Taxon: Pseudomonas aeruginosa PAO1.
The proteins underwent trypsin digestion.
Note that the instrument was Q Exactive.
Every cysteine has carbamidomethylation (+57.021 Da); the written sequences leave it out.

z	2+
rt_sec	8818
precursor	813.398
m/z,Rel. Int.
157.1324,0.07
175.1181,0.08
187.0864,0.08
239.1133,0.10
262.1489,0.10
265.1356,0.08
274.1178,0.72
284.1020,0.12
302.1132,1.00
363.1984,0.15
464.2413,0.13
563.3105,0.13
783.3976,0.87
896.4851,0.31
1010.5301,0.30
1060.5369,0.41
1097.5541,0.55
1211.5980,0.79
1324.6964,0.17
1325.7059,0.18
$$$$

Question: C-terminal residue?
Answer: The residue is arginine (R).

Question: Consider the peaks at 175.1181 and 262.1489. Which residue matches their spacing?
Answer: A difference of 87.0308 is observed; it matches serine (S), residue mass 87.0320.

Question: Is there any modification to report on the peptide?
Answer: No, nothing to report.

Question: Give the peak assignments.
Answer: y(1) (175.1181) | y(2) (262.1489) | y(3) (363.1984) | y(4) (464.2413) | y(5) (563.3105) | y(7) (783.3976) | y(8) (896.4851) | y(9) (1010.5301) | y(10) (1097.5541) | y(11) (1211.5980) | y(12) (1324.6964) | b(2) (302.1132) | b(2)-18 (284.1020) | a(2) (274.1178) | y(12) M+1 (1325.7059)

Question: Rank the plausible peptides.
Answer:
1. DWLNSNLGYVTTSR: confident

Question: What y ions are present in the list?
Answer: y1, y2, y3, y4, y5, y7, y8, y9, y10, y11 and y12.